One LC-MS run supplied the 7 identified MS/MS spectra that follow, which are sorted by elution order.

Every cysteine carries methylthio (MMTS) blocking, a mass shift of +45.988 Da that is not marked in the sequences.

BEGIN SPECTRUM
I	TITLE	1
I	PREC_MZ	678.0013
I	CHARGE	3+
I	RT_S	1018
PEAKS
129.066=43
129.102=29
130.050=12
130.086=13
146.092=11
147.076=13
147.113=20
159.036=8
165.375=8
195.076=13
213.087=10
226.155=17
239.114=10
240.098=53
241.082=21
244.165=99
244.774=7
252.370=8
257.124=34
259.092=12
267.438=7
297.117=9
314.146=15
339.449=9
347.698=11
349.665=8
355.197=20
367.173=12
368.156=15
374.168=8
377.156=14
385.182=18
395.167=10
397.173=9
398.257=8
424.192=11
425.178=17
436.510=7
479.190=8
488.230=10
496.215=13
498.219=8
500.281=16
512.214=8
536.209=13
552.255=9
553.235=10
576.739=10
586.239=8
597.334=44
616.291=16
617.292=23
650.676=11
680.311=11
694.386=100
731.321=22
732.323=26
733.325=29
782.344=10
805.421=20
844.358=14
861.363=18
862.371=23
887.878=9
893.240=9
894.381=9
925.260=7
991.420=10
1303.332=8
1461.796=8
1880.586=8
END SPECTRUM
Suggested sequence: QQGQQQQQQQQPPPQQK (fairly high)
Share of listed intensity explained: 38%; Bond coverage: 6 of 16
Matched peaks: {"694.386": "y6", "240.098": "b2-NH3", "597.334": "y5", "257.124": "b2", "129.102": "y1-H2O", "147.113": "y1", "805.421": "y7-NH3", "385.182": "int. QQQ", "425.178": "b4-NH3", "500.281": "y4", "314.146": "b3", "130.086": "y1-NH3", "680.311": "b6-H2O", "347.698": "y6++", "424.192": "b4-H2O", "239.114": "b2-H2O", "553.235": "b5-NH3", "552.255": "b5-H2O", "297.117": "b3-NH3"}

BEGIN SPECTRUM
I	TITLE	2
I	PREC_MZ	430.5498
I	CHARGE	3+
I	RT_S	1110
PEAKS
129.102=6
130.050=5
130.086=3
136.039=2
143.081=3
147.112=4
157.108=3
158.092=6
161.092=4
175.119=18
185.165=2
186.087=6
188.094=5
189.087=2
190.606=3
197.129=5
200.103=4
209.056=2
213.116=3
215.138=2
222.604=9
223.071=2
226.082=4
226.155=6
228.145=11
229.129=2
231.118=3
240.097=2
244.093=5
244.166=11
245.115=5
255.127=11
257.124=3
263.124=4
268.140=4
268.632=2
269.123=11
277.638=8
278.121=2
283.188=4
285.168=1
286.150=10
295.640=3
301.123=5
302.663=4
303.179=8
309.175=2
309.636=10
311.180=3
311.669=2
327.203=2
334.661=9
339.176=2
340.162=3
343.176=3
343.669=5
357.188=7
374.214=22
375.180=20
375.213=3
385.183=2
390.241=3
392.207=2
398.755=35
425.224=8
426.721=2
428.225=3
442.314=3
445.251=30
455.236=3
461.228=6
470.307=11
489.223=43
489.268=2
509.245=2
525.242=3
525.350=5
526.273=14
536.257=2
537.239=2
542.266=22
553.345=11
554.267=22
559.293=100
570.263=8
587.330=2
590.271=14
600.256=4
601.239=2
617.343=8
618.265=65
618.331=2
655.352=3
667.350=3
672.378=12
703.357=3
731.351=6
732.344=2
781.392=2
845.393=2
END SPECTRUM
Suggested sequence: RAM(ox)NEINAAQR (high)
Share of listed intensity explained: 65%; Bond coverage: 9 of 10
Matched peaks: {"559.293": "y5", "618.265": "b5", "489.223": "b4", "445.251": "y4", "542.266": "y5-NH3", "554.267": "b5-CH4SO", "374.214": "y3", "375.180": "b3", "175.119": "y1", "590.271": "a5", "672.378": "y6", "228.145": "b2", "286.150": "y2-NH3", "309.636": "b5++", "425.224": "b4-CH4SO", "303.179": "y2", "357.188": "y3-NH3", "186.087": "int. NA", "158.092": "y1-NH3", "461.228": "a4", "731.351": "b6", "244.093": "int. NE", "188.094": "b3++", "301.123": "b5-NH3++", "245.115": "b4++", "226.082": "int. NE-H2O", "200.103": "int. AQ", "600.256": "b5-H2O", "257.124": "int. NAA", "703.357": "a6", "311.180": "b3-CH4SO", "655.352": "y6-NH3", "143.081": "int. AA", "667.350": "b6-CH4SO", "428.225": "y4-NH3", "157.108": "y1-H2O", "601.239": "b5-NH3", "845.393": "b7", "392.207": "y7-H2O++", "781.392": "b7-CH4SO", "385.183": "int. NAAQ", "285.168": "y2-H2O"}

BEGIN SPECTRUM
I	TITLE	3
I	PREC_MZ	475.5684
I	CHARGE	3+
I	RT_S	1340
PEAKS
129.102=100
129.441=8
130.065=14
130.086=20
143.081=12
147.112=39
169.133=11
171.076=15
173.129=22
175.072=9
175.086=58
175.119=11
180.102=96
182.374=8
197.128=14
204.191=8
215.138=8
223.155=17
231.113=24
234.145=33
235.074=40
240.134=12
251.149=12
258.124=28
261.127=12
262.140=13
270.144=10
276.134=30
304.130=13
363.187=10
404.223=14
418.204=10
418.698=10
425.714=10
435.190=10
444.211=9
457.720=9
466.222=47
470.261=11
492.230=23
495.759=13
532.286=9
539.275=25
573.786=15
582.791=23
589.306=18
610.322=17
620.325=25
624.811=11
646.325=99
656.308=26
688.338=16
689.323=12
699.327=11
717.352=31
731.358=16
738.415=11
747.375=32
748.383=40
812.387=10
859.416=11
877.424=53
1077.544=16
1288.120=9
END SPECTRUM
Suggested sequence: IM(ox)SSIEQKEESK (high)
Share of listed intensity explained: 37%; Bond coverage: 11 of 11
Matched peaks: {"129.102": "y1-H2O", "877.424": "y7", "748.383": "y6", "147.112": "y1", "234.145": "y2", "656.308": "y11++", "539.275": "y9++", "620.325": "y5", "582.791": "y10++", "492.230": "y4", "130.086": "y1-NH3", "1077.544": "y9", "731.358": "y6-NH3", "573.786": "y10-H2O++", "197.128": "b2-CH4SO", "495.759": "y8++", "261.127": "b2", "859.416": "y7-H2O", "435.190": "b4", "363.187": "y3"}

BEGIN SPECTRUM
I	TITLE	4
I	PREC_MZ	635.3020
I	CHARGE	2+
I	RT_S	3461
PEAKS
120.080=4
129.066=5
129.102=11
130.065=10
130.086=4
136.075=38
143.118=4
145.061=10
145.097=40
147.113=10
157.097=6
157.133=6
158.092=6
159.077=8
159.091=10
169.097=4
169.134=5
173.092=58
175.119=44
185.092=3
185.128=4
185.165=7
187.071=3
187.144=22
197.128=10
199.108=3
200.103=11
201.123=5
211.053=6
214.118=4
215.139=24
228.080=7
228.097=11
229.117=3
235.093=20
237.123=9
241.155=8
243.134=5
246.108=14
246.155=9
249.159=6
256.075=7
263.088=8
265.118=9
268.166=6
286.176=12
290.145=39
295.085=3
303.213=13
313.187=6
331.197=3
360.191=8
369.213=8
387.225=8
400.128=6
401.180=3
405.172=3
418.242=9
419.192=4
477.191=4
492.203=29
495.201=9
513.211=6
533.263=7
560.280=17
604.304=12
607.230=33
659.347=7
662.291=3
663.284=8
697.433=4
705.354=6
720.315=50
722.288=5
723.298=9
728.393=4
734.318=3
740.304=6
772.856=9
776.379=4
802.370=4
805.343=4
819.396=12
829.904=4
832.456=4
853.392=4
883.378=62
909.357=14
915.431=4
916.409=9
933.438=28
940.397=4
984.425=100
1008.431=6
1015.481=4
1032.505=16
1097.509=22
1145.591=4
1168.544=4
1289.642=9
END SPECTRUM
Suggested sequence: TAITYIDSDDR (high)
Share of listed intensity explained: 55%; Bond coverage: 10 of 10
Matched peaks: {"984.425": "y8", "883.378": "y7", "173.092": "b2", "720.315": "y6", "175.119": "y1", "145.097": "a2", "290.145": "y2", "136.075": "imm Y", "607.230": "y5", "492.203": "y4", "215.139": "int. IT", "1097.509": "y9", "187.144": "int. IT-CO", "286.176": "b3", "197.128": "int. IT-H2O", "237.123": "int. TY-CO", "265.118": "int. TY", "387.225": "b4", "369.213": "b4-H2O", "158.092": "y1-NH3", "268.166": "b3-H2O", "157.133": "int. AI-CO", "201.123": "int. ID-CO", "185.128": "int. AI", "1168.544": "y10", "229.117": "int. ID", "405.172": "y3"}

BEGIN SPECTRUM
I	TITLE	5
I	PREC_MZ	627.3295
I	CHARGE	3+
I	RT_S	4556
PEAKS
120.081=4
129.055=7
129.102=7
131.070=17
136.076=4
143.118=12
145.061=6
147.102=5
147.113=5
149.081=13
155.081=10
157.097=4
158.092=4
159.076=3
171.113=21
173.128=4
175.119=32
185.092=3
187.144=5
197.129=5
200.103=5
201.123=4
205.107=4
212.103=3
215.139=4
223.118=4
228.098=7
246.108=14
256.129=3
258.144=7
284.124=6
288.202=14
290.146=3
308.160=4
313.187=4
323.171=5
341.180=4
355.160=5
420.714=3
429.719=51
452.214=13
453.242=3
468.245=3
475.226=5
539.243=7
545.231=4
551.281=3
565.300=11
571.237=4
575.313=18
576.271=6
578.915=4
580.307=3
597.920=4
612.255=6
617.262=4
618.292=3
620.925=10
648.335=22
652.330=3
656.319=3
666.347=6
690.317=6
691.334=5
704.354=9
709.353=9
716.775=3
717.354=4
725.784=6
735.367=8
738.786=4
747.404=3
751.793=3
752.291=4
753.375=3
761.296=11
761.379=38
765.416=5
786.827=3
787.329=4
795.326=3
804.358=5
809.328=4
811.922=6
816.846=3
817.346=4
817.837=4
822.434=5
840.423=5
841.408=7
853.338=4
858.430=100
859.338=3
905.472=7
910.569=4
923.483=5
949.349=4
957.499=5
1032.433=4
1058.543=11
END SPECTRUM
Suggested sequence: VASPPQEITVPGEGTELR (high)
Share of listed intensity explained: 60%; Bond coverage: 12 of 17
Matched peaks: {"858.430": "y8", "429.719": "y8++", "761.379": "y7", "175.119": "y1", "171.113": "b2", "575.313": "y5", "288.202": "y2", "452.214": "int. PPQE", "143.118": "a2", "1058.543": "y10", "565.300": "int. PPQEI", "155.081": "int. PG", "709.353": "b7", "704.354": "y6", "905.472": "b9-H2O", "258.144": "b3", "841.408": "y8-NH3", "284.124": "int. PGE", "666.347": "int. PPQEIT", "811.922": "y15++", "355.160": "int. PQE", "187.144": "int. IT-CO", "957.499": "y9", "197.129": "int. VP", "691.334": "b7-H2O", "923.483": "b9", "840.423": "y8-H2O", "822.434": "b8", "323.171": "int. PPQ", "215.139": "int. IT", "173.128": "int. TV-CO", "157.097": "int. SP-CO", "571.237": "int. PGEGTE", "201.123": "int. TV", "158.092": "y1-NH3", "256.129": "int. ASP", "185.092": "int. SP", "159.076": "int. AS", "420.714": "y8-H2O++", "468.245": "int. PQEI", "580.307": "b6"}

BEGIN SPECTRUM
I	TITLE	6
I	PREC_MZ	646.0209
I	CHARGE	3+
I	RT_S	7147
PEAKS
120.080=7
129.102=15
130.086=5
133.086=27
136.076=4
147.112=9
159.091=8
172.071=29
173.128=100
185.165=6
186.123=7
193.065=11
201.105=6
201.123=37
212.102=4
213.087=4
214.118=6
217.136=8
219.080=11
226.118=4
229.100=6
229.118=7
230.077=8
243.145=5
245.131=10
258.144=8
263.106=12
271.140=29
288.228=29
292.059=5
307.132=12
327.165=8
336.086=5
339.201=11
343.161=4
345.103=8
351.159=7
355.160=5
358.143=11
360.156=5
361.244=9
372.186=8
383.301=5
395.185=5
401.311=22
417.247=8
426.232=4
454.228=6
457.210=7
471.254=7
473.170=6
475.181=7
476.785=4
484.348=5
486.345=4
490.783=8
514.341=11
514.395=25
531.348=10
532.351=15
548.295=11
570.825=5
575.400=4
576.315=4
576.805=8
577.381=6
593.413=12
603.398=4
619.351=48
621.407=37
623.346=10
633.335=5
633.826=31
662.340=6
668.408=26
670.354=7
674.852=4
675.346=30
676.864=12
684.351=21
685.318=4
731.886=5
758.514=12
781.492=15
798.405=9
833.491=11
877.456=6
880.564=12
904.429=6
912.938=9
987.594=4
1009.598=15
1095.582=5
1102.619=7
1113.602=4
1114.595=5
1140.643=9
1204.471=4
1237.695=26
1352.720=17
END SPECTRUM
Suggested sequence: SLGNVIDPMEVIHGITLK (high)
Share of listed intensity explained: 40%; Bond coverage: 14 of 17
Matched peaks: {"173.128": "a2", "619.351": "y11++", "201.123": "b2", "271.140": "int. GNV", "1237.695": "y11", "668.408": "y6", "1352.720": "y12", "781.492": "y7", "1009.598": "y9", "129.102": "y1-H2O", "880.564": "y8", "676.864": "y12++", "358.143": "int. PME", "531.348": "y5", "1140.643": "y10", "147.112": "y1", "361.244": "y3", "258.144": "b3", "372.186": "b4", "471.254": "b5", "457.210": "int. IDPM", "473.170": "int. DPME", "454.228": "b5-NH3", "570.825": "y10++", "130.086": "y1-NH3", "355.160": "b4-NH3", "360.156": "int. MEV"}

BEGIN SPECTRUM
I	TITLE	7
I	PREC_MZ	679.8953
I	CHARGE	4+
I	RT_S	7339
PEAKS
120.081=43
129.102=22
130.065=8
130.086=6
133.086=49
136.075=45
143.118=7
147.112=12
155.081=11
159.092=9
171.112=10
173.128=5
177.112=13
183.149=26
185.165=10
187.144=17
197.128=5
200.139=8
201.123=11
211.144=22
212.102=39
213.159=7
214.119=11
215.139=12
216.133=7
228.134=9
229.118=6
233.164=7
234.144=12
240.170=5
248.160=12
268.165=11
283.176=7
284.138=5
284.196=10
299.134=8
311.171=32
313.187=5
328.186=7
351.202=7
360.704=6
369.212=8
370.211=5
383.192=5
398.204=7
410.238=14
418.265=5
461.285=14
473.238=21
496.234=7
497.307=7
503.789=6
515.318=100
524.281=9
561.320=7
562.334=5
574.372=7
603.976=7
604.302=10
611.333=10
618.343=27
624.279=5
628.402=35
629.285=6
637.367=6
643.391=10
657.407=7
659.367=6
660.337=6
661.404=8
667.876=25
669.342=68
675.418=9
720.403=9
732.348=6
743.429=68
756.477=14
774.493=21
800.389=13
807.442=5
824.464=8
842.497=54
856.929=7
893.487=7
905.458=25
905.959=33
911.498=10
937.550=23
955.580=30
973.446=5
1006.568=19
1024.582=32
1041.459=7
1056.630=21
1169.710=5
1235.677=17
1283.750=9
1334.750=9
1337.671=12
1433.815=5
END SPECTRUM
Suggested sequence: IPIHLTVYSPNVVNLTLVDLPGLTK (high)
Share of listed intensity explained: 67%; Bond coverage: 21 of 24
Matched peaks: {"515.318": "y5", "743.429": "y7", "842.497": "y8", "136.075": "imm Y", "212.102": "int. PN", "628.402": "y6", "311.171": "int. PNV", "1024.582": "b9", "955.580": "y9", "618.343": "b11++", "183.149": "a2", "667.876": "b12++", "937.550": "b8", "211.144": "b2", "129.102": "y1-H2O", "774.493": "b7", "1056.630": "y10", "1006.568": "b9-H2O", "187.144": "int. LT-CO", "1235.677": "b11", "756.477": "b7-H2O", "410.238": "int. PNVV", "461.285": "b4", "248.160": "y2", "147.112": "y1", "215.139": "int. LT", "268.165": "int. LPG", "214.119": "int. NV", "201.123": "y4-NH3++", "155.081": "int. PG", "171.112": "int. GL", "185.165": "int. LV-CO", "228.134": "int. NL", "1283.750": "y12", "675.418": "b6", "1334.750": "b12", "524.281": "int. PNVVN", "369.212": "int. PGLT", "661.404": "int. PIHLTV", "299.134": "int. SPN", "200.139": "int. NL-CO", "497.307": "y5-H2O", "561.320": "b10++", "657.407": "b6-H2O", "213.159": "int. LV", "143.118": "int. GL-CO", "574.372": "b5", "398.204": "int. SPNV", "328.186": "int. LVD", "659.367": "b12-NH3++", "637.367": "int. PNVVNL", "229.118": "int. DL", "130.086": "y1-NH3", "503.789": "b9-H2O++", "1433.815": "b13", "197.128": "int. LT-H2O", "418.265": "y4", "1169.710": "y11", "313.187": "int. NVV", "383.192": "int. DLPG", "562.334": "int. PIHLT"}

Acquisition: Sample origin: Marchantia polymorpha. Digestion: trypsin. Run on Orbitrap Exploris 480, fragmented with HCD.